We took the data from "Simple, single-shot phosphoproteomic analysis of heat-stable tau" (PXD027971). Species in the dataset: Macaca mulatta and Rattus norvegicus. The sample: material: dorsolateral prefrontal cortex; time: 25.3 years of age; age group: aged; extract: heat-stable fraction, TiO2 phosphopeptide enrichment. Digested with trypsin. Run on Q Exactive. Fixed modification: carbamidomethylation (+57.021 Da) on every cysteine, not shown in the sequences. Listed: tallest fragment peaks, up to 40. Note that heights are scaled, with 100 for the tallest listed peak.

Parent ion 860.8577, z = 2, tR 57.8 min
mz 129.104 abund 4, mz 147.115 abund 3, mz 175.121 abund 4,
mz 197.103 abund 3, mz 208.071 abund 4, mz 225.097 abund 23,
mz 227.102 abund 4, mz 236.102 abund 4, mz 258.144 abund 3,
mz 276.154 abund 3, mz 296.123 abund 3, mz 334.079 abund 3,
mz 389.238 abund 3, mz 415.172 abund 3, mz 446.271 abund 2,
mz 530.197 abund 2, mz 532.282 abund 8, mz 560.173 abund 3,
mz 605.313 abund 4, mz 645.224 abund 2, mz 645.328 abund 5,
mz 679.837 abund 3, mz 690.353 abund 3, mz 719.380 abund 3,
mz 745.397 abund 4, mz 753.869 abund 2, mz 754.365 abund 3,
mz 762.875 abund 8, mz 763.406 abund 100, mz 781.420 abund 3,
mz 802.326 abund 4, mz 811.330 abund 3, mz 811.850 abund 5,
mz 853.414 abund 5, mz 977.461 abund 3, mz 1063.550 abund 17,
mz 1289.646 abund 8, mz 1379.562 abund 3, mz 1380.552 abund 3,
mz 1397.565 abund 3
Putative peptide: S[Phospho]PS[Phospho]PEPIYNSEGKR
Posterior probability: 90%
Modifications: phosphorylation on S1 and phosphorylation on S3
Calculated mass: 1719.6906 Da
Precursor error: +5.9 ppm
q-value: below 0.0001
Neutral mass: 1719.701 Da
Residues the ladder does not order: S1-S3, P4-E5, P6-I7, N9-K13
Fragment assignments:
- 175.121: y1 +R
- 690.353: y6
- 853.414: y7 +Y
- 1063.550: y9 +PI
- 532.282: y9++
- 1289.646: y11 +PE
- 645.328: y11++
- 679.837: y12-H3PO4++
- 334.079: b3-H3PO4
- 560.173: b5-H3PO4